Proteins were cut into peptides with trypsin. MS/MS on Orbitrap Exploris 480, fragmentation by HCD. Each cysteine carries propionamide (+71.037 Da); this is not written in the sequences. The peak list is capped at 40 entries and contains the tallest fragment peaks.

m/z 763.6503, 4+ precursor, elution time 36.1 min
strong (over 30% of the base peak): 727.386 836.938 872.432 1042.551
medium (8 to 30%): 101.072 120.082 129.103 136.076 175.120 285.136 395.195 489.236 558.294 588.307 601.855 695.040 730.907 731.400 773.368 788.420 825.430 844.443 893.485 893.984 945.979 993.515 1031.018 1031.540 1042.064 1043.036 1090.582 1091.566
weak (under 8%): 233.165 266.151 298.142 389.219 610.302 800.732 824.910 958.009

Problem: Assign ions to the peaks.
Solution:
ion	m/z
F immonium	120.082
Y immonium	136.076
y1	175.120
internal-PPA	266.151
b2	285.136
internal-PAE	298.142
internal-PPAE	395.195
internal-PVEY	489.236
y14(3+)	558.294
internal-PVEYV	588.307
y10(2+)	601.855
b5	610.302
y18(3+)	695.040
y19(3+)	727.386
y12(2+)	730.907
b6	773.368
y13(2+)	788.420
y14(2+)	836.938
a7	844.443
b7	872.432
y15(2+)	893.485
y15(2+) isotope	893.984
y16(2+)	958.009
y17(2+)	993.515
y18(2+)	1042.064
y19(2+)	1090.582

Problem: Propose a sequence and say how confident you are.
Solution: FHPVEYVPPAELPDEEYPLILNTGRR (confidence 0.99)